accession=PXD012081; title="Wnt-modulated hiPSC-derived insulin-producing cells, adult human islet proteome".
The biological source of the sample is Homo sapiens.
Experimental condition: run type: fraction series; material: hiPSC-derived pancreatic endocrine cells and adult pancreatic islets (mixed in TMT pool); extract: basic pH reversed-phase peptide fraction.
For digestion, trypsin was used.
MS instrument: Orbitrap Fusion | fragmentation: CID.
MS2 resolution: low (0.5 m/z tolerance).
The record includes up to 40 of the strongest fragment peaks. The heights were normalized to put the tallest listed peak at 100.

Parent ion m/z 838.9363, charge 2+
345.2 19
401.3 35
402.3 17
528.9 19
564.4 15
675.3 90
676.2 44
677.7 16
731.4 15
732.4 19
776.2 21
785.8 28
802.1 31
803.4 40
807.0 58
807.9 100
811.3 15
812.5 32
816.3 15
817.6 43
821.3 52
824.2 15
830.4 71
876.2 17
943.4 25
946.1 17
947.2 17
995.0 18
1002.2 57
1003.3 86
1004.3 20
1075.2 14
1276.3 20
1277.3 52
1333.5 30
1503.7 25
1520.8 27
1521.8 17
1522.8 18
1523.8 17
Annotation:
| m/z | ion |
|---|---|
| 345.2 | b1 |
| 401.3 | y3 |
| 675.3 | b4 |
| 676.2 | b4 isotope |
| 731.4 | y7 |
| 776.2 | b5 |
| 802.1 | y8 |
| 1002.2 | y10 |
| 1003.3 | b8 |
| 1004.3 | b8 isotope |
| 1276.3 | b11 |
Proposed peptides:
* [TMT6plex]-DSQDTVAGASDLIR (99%)
PTMs: a TMT 6/10/11-plex tag on the N-terminus | Share of listed intensity explained: 34% | Cleavages seen: 7 of 13 | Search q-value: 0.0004 | Protein: Isoform 2 of Cullin-7 (CUL7, Q14999-2) | Precursor neutral mass: 1675.858 Da